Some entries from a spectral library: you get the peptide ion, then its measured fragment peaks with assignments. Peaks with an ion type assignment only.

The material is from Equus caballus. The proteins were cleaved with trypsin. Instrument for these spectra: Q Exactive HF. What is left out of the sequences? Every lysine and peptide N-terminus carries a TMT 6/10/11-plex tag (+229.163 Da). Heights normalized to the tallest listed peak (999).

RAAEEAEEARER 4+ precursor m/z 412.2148
266.153,999 <y4²⁺>
393.719,486 <b5²⁺>
175.119,440 <y1>
493.759,391 <b7²⁺>
440.282,292 <b2-NH3>
430.714,285 <y7²⁺>
429.237,247 <b6²⁺>
514.274,244 <y4-NH3>
330.675,239 <y5²⁺>
495.236,218 <y8²⁺>
558.279,216 <b8²⁺>
443.236,192 <y3-NH3>
511.318,184 <b3-NH3>
112.087,176 <imm(R-NH3)>
329.197,164 <b4²⁺>
486.231,161 <y8-H2O²⁺>
304.161,152 <y2>
643.315,134 <y5-NH3>
640.361,129 <b4-NH3>
559.756,126 <y9²⁺>
201.087,95 <int AE>
193.639,95 <b1²⁺>
230.170,90 <cleaved tag>
595.275,84 <y10²⁺>
786.428,81 <b5>
550.753,80 <y9-H2O²⁺>
286.150,68 <y2-H2O>
843.394,67 <y7-NH3>
173.092,63 <int AE-CO>
386.191,58 <y6-H2O²⁺>
986.510,57 <b7>
183.076,54 <int AE-H2O>
758.435,54 <a5>
287.135,51 <y2-NH3>
772.358,49 <y6-NH3>
Assignment confidence: 99%

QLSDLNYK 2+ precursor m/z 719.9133
230.170,999 <cleaved tag>
376.275,547 <y1>
358.228,296 <b1>
673.371,265 <b4>
766.465,137 <y4>
330.233,124 <a1>
539.339,114 <y2>
968.525,107 <y6>
653.382,105 <y3>
471.313,102 <b2>
900.498,96 <b6>
1081.613,92 <y7>
786.456,66 <b5>
136.076,52 <imm(Y)>
711.405,50 <precursor-NH3²⁺>
558.344,44 <b3>
1063.562,39 <b7>
443.317,37 <a2>
881.492,36 <y5>
Assignment confidence: 99%

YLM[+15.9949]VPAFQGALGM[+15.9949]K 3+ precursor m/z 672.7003
752.421,999 <b4>
120.081,893 <imm(F)>
516.334,866 <y3-CH4SO>
653.353,747 <b3>
230.170,684 <cleaved tag>
580.332,636 <y3>
376.275,509 <y1>
920.511,447 <b6>
757.478,350 <y6-CH4SO>
629.418,315 <y4-CH4SO>
506.318,306 <b2>
169.097,270 <int PA>
589.354,266 <b3-CH4SO>
688.423,237 <b4-CH4SO>
724.426,194 <a4>
459.313,175 <y2-CH4SO>
141.102,158 <int PA-CO>
693.416,154 <y4>
821.474,153 <y6>
856.513,141 <b6-CH4SO>
276.134,135 <int FQ>
393.233,135 <b1>
444.224,128 <int PAFQ>
186.087,124 <int QG>
523.311,115 <y2>
1067.580,113 <b7>
700.455,100 <y5-CH4SO>
365.238,87 <a1>
333.155,87 <int FQG>
316.166,82 <int PAF>
257.124,77 <int QGA>
892.515,72 <a6>
885.537,64 <y7-CH4SO>
764.455,61 <y5>
501.245,51 <int PAFQG>
136.076,50 <imm(Y)>
347.212,49 <y4²⁺>
Assignment confidence: 99%